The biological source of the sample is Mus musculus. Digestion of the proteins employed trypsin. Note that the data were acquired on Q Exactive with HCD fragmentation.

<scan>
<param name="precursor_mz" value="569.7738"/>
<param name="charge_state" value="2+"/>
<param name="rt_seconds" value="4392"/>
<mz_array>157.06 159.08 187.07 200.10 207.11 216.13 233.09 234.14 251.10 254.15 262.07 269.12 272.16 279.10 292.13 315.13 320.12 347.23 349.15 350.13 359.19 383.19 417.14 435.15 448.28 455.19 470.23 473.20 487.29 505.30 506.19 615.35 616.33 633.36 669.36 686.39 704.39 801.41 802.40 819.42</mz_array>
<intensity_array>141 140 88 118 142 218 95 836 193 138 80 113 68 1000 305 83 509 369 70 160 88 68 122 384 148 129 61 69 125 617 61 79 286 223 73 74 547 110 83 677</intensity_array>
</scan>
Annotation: 234.14 = y2, 347.23 = y3, 448.28 = y4, 505.30 = y5, 633.36 = y6, 704.39 = y7, 819.42 = y8, 157.06 = b2, 320.12 = b3, 435.15 = b4, 506.19 = b5, 216.13 = y2-H2O, 487.29 = y5-H2O, 615.35 = y6-H2O, 616.33 = y6-NH3, 686.39 = y7-H2O, 801.41 = y8-H2O, 802.40 = y8-NH3, 417.14 = b4-H2O, 292.13 = a3, 159.08 = GT internal, 187.07 = DA internal, 200.10 = AQ internal, 251.10 = YD-CO internal, 254.15 = GTL-H2O internal, 272.16 = GTL internal, 279.10 = YD internal, 315.13 = DAQ internal, 350.13 = AYD internal, 359.19 = GTLS internal
Interpretation: (fo)-GAYDAQGTLSK
ID confidence: 0.90
Elemental formula: C48H75N13O19 | Monoisotopic mass: 1137.5302 Da | Precursor error: +2.5 ppm | Explained intensity: 90% | Bonds covered: 8 of 10 | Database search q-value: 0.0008 | Observed mass: 1137.533 Da | Order not shown by the fragments: G1-A2, S10-K11